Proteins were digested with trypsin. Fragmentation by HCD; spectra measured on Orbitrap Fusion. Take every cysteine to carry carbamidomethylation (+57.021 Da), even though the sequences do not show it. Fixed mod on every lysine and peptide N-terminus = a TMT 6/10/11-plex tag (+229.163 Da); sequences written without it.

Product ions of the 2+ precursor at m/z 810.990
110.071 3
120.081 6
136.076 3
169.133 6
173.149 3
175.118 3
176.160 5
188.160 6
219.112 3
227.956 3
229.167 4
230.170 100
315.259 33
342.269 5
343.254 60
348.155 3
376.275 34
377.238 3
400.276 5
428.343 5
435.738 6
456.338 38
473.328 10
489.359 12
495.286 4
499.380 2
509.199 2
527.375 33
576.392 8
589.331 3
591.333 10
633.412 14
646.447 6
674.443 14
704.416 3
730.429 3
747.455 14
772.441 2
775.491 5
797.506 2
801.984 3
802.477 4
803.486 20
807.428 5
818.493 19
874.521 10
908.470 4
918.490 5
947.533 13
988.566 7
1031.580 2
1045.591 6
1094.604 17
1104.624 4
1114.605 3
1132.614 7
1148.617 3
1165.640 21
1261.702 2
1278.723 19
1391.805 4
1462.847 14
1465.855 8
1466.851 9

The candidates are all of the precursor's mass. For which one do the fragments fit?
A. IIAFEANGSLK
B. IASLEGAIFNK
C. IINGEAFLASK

Choice A (IIAFEANGSLK).

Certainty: confident
Fragment assignments: 120.08 is immonium F | 219.11 is int AF | 230.17 is whole tag | 315.26 is a(1) | 343.25 is b(1) | 348.16 is int AFE | 376.28 is y(1) | 428.34 is a(2) | 456.34 is b(2) | 489.36 is y(2) | 499.38 is a(3) | 527.38 is b(3) | 576.39 is y(3) | 633.41 is y(4) | 646.45 is a(4) | 674.44 is b(4) | 730.43 is y(5)-17 | 747.46 is y(5) | 775.49 is a(5) | 801.98 is precursor-18^2 | 802.48 is precursor-17^2 | 803.49 is b(5) | 818.49 is y(6) | 874.52 is b(6) | 947.53 is y(7) | 988.57 is b(7) | 1045.59 is b(8) | 1094.60 is y(8) | 1104.62 is a(9) | 1114.61 is b(9)-18 | 1132.61 is b(9) | 1148.62 is y(9)-17 | 1165.64 is y(9) | 1261.70 is y(10)-17 | 1278.72 is y(10)